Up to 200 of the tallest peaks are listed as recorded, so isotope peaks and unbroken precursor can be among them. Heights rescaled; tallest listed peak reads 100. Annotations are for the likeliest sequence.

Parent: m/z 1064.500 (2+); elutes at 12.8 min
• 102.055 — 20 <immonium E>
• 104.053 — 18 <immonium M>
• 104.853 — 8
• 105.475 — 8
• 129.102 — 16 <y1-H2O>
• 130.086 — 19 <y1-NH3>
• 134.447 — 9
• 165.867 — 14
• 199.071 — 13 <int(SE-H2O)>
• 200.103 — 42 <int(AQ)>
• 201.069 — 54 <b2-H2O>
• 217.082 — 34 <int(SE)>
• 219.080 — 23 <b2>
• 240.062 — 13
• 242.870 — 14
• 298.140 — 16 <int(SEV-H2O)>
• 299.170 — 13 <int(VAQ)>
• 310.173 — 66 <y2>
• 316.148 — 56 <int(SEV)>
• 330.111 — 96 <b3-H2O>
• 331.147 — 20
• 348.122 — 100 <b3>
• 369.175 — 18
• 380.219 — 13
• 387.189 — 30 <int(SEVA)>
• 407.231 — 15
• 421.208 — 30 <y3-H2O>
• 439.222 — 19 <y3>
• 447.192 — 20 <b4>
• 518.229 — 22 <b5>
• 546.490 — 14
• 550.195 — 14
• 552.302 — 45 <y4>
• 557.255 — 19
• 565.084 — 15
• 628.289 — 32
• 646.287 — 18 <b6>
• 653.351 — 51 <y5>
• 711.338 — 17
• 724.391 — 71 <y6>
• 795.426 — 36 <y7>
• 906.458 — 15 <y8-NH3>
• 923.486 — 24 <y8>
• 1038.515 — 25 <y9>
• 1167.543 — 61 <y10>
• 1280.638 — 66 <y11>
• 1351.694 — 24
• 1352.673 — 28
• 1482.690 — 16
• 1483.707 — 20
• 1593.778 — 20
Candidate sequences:
1. MSEVAQMALEDQAATLEYK (confidence 99%)
Modified residues: none | Elemental formula: C90H146N22O33S2 | Calculated monoisotopic mass: 2126.9864 Da | Bond coverage: 15 of 18 | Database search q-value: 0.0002 | Neutral mass: 2126.985 Da

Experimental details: Proteins were digested with trypsin. These spectra were measured on Orbitrap Fusion Lumos.